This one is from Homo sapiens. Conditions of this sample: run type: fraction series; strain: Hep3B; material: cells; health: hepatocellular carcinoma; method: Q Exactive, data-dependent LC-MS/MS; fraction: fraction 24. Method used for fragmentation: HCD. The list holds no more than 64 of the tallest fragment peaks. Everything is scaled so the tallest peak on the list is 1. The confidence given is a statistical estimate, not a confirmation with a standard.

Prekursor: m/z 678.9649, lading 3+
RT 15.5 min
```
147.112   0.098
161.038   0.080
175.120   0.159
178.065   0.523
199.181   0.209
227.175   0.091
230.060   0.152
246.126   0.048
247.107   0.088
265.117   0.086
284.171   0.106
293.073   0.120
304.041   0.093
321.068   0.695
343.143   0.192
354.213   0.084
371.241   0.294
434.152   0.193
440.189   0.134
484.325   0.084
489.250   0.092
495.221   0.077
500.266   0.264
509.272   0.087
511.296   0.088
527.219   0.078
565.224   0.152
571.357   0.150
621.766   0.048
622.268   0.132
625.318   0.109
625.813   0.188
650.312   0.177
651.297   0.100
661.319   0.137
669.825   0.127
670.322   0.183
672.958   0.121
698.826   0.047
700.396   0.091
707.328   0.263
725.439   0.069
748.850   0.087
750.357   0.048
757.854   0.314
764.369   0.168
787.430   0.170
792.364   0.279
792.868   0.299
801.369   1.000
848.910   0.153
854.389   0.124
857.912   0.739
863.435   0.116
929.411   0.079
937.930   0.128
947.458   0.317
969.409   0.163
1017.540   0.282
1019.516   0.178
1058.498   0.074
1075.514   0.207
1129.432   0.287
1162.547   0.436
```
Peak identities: y1 175.12 | a2 293.07 | b2 321.07 | y3-NH3 354.21 | y3 371.24 | b3 434.15 | y4 484.33 | y5 571.36 | y11^2 650.31 | y12-H2O^2 669.83 | y12-H2O^2+i 670.32 | precursor-H2O^3 672.96 | y13-NH3^2 698.83 | y6 700.40 | y13^2 707.33 | y14-H2O^2 748.85 | y14^2 757.85 | y7 787.43 | y15-H2O^2 792.36 | y15-NH3^2 792.87 | y15^2 801.37 | y16-H2O^2 848.91 | y16^2 857.91 | y17-NH3^2 929.41 | y17^2 937.93 | y8 947.46 | y9-NH3 1058.50 | y9 1075.51 | y10 1162.55
What it could be:
#1 C[Carbamidomethyl]C[Carbamidomethyl]ISTGGHSQC[Carbamidomethyl]SESLPVR (99%)
Mods: carbamidomethylation on C1, carbamidomethylation on C2 and carbamidomethylation on C11
Molecular formula: C79H131N27O30S3
Monoisotopic mass: 2033.8717 Da
Precursor error: +0.6 ppm
Matched intensity: 59%
Bond coverage: 15 of 17
Protein's organism: Homo sapiens
Residues whose order the peaks leave open: P16-V17